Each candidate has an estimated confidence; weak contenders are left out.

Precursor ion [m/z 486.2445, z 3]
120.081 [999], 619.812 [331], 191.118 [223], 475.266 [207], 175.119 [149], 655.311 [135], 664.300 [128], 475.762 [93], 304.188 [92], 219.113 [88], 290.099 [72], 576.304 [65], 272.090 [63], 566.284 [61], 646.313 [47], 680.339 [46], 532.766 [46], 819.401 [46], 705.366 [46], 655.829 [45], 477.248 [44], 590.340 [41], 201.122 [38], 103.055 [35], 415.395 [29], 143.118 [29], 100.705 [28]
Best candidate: FASSDLNDLYRR, 0.90
Precursor error: +0.7 ppm; Share of listed intensity explained: 72%; Backbone bonds with an ion: 4 of 11; Protein: DNA-directed RNA polymerase subunit beta' (rpoC, Q04IK7); Protein's organism: Streptococcus pneumoniae; Neutral mass: 1455.712 Da; Order taken from the database: F1-A2, S3-D5, L6-D8, L9-R11
Ion assignments:
F immonium: 120.081
y1: 175.119
a2: 191.118
b2: 219.113
SSD-H2O internal: 272.090
SSD internal: 290.099
y4^2+: 304.188
y7^2+: 475.266
y4-NH3: 590.340
y10^2+: 619.812
y5-NH3: 705.366

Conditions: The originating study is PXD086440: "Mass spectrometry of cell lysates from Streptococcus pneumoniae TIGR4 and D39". Species in the dataset: Streptococcus pneumoniae TIGR4 and Streptococcus pneumoniae D39. Proteolysis: trypsin. Mass spectrometer: Q Exactive HF.